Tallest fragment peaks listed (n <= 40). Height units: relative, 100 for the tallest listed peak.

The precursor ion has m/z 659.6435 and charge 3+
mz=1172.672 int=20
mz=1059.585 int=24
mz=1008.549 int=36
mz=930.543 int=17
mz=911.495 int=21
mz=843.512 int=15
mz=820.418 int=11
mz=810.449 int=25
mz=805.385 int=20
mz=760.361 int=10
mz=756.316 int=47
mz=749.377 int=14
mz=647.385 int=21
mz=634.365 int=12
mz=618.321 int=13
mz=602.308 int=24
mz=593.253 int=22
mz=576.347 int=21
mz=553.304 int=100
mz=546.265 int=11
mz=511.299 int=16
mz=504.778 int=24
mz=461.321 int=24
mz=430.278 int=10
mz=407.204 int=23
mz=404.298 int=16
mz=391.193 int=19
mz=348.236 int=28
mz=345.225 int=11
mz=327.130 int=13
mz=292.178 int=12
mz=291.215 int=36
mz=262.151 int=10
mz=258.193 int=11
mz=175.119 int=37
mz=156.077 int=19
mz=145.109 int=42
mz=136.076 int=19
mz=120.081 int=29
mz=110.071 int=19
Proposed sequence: [iTRAQ4plex]-ISPC[Carbamidomethyl]FASSNIYSDSER [99%]
Mods: an iTRAQ 4-plex tag on the N-terminus and carbamidomethylation on C4
Formula: C81[13C]3H129N22[15N]O30S
Calculated monoisotopic mass: 1975.9067 Da
Error: +1.0 ppm
Intensity explained: 32%
Residues the ladder does not order: P3-C4, S7-I10, S12-D13, S14-E15
Ions assigned: [(756.316, "y6"), (145.109, "whole tag"), (175.119, "y1"), (120.081, "immonium F"), (602.308, "b4"), (593.253, "y5"), (136.076, "immonium Y"), (391.193, "y3"), (749.377, "b5"), (258.193, "b1"), (345.225, "b2"), (820.418, "b6")]

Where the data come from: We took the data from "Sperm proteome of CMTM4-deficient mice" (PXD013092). In terms of species, the sample is from Mus musculus. Sample details: material: sperm; itraq mix: Cmtm4 knockout and wild type. Digestion: trypsin. The mass spectrometer was Q Exactive.